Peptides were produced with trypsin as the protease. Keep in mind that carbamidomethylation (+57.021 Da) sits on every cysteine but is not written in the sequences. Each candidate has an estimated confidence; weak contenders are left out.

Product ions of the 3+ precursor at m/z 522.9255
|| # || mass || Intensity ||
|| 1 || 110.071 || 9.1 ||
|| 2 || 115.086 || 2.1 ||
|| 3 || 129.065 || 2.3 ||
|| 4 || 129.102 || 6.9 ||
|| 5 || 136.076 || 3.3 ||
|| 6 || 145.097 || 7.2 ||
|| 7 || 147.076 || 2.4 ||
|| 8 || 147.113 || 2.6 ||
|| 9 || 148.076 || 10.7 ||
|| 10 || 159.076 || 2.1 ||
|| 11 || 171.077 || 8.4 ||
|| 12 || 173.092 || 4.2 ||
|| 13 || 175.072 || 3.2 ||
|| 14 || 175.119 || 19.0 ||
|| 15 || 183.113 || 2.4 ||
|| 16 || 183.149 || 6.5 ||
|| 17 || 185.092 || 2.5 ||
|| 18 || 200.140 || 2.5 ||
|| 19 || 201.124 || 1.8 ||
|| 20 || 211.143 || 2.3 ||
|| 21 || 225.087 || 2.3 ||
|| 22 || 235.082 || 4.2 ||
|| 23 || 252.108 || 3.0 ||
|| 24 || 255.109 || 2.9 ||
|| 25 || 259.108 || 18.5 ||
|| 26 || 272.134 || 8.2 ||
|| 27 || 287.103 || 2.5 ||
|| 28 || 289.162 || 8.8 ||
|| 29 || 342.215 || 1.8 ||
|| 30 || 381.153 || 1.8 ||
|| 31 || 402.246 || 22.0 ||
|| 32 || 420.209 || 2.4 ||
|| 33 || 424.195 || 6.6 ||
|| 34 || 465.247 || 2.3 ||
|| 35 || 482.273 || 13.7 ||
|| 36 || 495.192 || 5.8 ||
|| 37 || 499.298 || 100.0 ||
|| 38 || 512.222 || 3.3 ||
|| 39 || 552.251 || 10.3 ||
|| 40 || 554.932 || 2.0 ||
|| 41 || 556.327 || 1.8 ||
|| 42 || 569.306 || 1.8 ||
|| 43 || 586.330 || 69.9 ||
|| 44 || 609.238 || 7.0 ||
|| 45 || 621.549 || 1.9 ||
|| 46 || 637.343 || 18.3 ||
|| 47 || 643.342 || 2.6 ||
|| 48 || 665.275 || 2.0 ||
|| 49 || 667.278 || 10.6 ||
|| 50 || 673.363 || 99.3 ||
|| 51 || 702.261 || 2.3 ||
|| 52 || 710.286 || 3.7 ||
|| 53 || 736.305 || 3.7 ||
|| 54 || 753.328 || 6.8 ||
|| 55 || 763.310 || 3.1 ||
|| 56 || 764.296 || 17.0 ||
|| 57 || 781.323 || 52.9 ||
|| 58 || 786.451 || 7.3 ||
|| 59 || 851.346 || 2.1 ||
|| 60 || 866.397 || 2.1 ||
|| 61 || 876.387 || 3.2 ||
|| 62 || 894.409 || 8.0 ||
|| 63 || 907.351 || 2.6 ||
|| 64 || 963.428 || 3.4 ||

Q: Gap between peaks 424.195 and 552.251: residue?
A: They sit 128.056 apart, and that matches glutamine (Q) (residue mass 128.059).

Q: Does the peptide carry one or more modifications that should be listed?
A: Negative.

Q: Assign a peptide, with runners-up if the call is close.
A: ATNHQDNLSSPLNR [secure, 99%]

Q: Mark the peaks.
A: {"110.07": "imm. H", "145.10": "a2", "147.08": "SS-CO internal", "173.09": "b2", "175.07": "SS internal", "175.12": "y1", "183.11": "LS-H2O internal", "183.15": "PL-CO internal", "185.09": "SP internal", "201.12": "LS internal", "211.14": "PL internal", "252.11": "NH internal", "272.13": "y2-NH3", "289.16": "y2", "381.15": "HQD internal", "402.25": "y3", "424.20": "b4", "482.27": "y4-NH3", "495.19": "NHQD internal", "499.30": "y4", "552.25": "b5", "569.31": "y5-NH3", "586.33": "y5", "667.28": "b6", "673.36": "y6", "753.33": "a7", "763.31": "b7-H2O", "764.30": "b7-NH3", "781.32": "b7", "786.45": "y7", "876.39": "b8-H2O", "894.41": "b8", "963.43": "b9-H2O"}

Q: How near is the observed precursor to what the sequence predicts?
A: The m/z calculates to 522.9255, so the error is 0.0 ppm.

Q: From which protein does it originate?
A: Uncharacterized protein (BIZ48_02035, A0A0J8H2Y1, Helicobacter pylori), residues 100 to 113; it is shared, with other genes numbering 6.

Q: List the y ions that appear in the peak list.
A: y1, y2, y3, y4, y5, y6 and y7.

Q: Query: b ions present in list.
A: b2, b4, b5, b6, b7 and b8.